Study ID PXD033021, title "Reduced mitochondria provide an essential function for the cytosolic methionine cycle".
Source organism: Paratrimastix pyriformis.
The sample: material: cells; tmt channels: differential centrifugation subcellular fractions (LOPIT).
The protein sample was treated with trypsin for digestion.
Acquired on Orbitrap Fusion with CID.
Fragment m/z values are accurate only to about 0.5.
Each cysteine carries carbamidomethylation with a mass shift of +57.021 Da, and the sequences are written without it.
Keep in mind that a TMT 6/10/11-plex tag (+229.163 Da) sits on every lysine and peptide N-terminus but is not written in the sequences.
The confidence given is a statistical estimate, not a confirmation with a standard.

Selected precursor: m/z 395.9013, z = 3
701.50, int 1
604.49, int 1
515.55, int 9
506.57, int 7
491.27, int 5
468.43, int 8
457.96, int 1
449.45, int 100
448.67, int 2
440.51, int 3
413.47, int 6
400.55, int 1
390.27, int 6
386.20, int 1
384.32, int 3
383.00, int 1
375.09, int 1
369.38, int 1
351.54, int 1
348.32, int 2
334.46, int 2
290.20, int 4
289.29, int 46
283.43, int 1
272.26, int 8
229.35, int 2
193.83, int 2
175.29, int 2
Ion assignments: 272.26 (y2-NH3), 289.29 (y2), 390.27 (p-H2O^3), 440.51 (b6-H2O^2), 449.45 (b6^2), 468.43 (b2-NH3), 491.27 (y4), 506.57 (b7^2), 701.50 (y6)
Candidates:
1. RVPLSDNR: 99%
PTMs: only the fixed ones; Calculated mass: 1184.6829 Da; Bond coverage: 4 of 7; From protein: 60S ribosomal protein L7 (PAPYR_6524, A0ABQ8UI34); Organism: Paratrimastix pyriformis; Observed mass: 1184.682 Da